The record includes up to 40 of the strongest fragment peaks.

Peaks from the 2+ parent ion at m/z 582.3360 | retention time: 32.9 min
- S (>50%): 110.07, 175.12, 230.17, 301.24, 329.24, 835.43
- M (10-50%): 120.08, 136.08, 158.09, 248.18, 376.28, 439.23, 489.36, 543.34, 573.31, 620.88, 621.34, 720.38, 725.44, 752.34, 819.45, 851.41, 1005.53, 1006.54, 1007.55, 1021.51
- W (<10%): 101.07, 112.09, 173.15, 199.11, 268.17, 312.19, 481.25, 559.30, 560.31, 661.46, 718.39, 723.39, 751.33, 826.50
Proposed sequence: (+229.16)-VPALDTYR - 0.90
Modified residues: a TMT 6/10/11-plex tag on the N-terminus; Precursor error: +2.2 ppm; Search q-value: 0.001; Source protein: Receptor-type tyrosine-protein phosphatase N2 (Ptprn2, Q63475)
Assigned peaks: y1 (175.12); y3 (439.23); y7 (835.43); b1 (329.24); b5 (725.44); b6 (826.50); y1-17 (158.09); y6-18 (720.38); a1 (301.24); imm. R-17 (112.09); imm. Y (136.08); whole tag (230.17)

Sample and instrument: Species of origin: Rattus norvegicus. Experimental condition: material: adenohypophysis; multiplexed conditions: negative control and GnRH (gonadorelin) treated. For digestion, trypsin was used. Instrument = Q Exactive HF; fragmentation = HCD.